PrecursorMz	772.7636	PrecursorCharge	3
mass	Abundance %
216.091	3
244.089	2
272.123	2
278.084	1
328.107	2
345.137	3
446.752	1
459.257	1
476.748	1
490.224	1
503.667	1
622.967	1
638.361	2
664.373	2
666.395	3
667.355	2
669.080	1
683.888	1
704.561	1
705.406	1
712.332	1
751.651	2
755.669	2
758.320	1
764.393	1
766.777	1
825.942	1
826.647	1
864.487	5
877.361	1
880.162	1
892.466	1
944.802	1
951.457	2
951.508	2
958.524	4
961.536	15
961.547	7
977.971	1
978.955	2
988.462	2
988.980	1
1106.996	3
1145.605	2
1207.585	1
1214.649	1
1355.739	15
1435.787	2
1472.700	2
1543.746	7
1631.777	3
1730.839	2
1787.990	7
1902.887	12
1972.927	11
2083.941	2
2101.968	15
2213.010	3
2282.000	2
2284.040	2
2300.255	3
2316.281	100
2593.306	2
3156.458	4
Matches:
  SSILQHERPPPLPPTPTPVPR | 90%
Modified residues: none
Molecular formula: C105H170N30O29
Calculated mass: 2315.2750 Da
Error: -2.6 ppm
Share of listed intensity explained: 50%
Observed mass: 2315.269 Da
Order taken from the database: S1-L4, H6-R8, P11-L12, P14-T15, P16-R21
Assigned peaks:
666.395,y6
864.487,y8
961.547,y9
1787.990,y16
958.524,y17++
951.508,b8
1145.605,b10
1355.739,b12
825.942,b15++
1435.787,b13-NH3
2316.281,precursor

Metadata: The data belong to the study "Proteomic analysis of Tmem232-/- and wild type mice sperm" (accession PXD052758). Source organism: Mus musculus. The sample: material: sperm from caudal epididymis; time: 8 weeks old; multiplexed genotypes: Tmem232 knockout and wild type. The peptides come from proteins digested with trypsin. The instrument used was timsTOF Pro. Multiply charged fragments may be listed at their singly charged m/z, since the data were charge-deconvoluted.